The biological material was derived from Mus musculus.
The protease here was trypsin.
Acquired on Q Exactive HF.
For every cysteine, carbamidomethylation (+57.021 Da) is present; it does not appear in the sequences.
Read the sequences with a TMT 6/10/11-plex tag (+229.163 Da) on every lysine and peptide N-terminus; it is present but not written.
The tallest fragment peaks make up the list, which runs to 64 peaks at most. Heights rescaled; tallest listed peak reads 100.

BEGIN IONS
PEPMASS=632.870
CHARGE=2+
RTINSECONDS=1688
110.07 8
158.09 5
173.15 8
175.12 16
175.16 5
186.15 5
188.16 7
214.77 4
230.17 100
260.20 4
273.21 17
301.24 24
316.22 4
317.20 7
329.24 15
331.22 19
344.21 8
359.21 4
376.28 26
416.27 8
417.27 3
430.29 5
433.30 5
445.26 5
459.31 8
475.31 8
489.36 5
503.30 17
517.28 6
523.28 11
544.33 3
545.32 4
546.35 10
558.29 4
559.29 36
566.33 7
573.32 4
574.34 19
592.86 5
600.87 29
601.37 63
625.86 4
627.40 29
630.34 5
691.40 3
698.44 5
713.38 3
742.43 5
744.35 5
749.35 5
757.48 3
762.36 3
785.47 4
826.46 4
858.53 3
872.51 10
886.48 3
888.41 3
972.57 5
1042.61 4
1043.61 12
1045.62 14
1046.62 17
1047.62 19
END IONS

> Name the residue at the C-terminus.
K, that is, lysine.

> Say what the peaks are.
376.28,y1
691.40,y4
329.24,b1
416.27,b2
503.30,b3
574.34,b4
742.43,b6
459.31,y2-CH4SO
627.40,y4-CH4SO
698.44,y5-CH4SO
785.47,y6-CH4SO
872.51,y7-CH4SO
301.24,a1
475.31,a3
546.35,a4
600.87,p-CH4SO++
230.17,whole tag

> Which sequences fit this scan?
VSSAPAM(+15.99)K
Probability correct: 0.99

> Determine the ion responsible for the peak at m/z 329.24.
The peak at m/z 329.24 is assigned to b1, which represents the first residue (V), charge 1+.

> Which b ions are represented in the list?
b1, b2, b3, b4 and b6.

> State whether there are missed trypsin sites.
Zero.